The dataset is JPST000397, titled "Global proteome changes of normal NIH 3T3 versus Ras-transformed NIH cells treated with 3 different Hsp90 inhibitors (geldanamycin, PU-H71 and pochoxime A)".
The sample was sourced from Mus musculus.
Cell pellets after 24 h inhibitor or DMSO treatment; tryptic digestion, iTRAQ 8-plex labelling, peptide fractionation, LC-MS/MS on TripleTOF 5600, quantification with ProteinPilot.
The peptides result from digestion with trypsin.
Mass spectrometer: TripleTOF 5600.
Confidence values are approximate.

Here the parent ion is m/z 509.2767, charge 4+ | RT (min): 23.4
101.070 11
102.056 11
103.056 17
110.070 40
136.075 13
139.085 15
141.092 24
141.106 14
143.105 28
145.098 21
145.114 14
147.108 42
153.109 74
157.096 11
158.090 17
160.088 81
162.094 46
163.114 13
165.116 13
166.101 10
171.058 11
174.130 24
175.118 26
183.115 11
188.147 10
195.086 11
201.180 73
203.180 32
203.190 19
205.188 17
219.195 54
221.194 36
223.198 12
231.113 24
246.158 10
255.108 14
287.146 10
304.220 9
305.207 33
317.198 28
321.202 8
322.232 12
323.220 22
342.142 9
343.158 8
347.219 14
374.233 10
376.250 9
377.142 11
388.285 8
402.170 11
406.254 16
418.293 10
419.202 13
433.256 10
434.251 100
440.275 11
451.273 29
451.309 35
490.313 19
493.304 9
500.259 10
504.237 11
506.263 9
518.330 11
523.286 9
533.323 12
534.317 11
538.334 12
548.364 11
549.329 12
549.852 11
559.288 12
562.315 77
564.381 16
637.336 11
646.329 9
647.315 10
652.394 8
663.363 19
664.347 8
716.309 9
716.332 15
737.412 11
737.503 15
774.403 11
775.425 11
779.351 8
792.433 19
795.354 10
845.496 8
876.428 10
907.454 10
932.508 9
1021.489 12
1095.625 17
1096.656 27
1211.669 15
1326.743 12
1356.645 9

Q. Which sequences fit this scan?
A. [iTRAQ8plex]-EQFNDFRDLNK[iTRAQ8plex], 0.99

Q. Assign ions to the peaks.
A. {"b1": 434.25, "b2": 562.32, "y5+++": 317.20, "y6": 1096.66, "y8++": 663.36, "a1": 406.25, "y7": 1211.67, "imm(Q)": 101.07, "imm(E)": 102.06, "a2": 534.32, "b8": 1356.65}

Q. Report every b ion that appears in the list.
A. b1, b2 and b8.

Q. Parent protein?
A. Reticulocalbin-1 (Rcn1, Q05186), residues 244 to 254.

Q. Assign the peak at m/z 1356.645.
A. The identity of the m/z 1356.645 peak is b8: the first 8 residues (EQFNDFRD), charge 1+.